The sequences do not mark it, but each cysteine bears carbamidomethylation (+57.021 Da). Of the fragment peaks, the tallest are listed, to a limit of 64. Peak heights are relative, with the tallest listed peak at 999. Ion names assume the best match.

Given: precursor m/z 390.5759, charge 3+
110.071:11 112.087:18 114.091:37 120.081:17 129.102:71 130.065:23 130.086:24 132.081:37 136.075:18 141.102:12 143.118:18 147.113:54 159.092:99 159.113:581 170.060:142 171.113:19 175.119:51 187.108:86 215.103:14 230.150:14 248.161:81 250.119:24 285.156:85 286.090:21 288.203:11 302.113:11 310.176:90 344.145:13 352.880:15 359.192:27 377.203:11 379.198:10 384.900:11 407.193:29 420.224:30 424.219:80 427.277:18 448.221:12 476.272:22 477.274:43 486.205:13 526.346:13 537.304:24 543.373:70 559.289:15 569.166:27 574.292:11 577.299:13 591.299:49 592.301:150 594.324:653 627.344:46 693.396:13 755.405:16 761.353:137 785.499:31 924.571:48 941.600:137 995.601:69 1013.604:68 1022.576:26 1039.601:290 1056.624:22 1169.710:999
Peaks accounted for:
175.119  y1
543.373  y4
785.499  y6
941.600  y7
1056.624  y8
352.880  y8^3
627.344  b5
995.601  b8
427.277  y3-17
526.346  y4-17
924.571  y7-17
1039.601  y8-17
384.900  parent-17^3
1169.710  parent
112.087  imm(R-17)
Sequences that fit:
#1 IDRIEVIRR - 0.99
PTMs: none | Elemental formula: C50H92N18O14 | Bonds covered: 5 of 8 | Order not fixed by the main ion series: I4-E5, V6-R8

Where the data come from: Enzyme used for proteolysis: trypsin. Mass spectrometer: Orbitrap Exploris 480.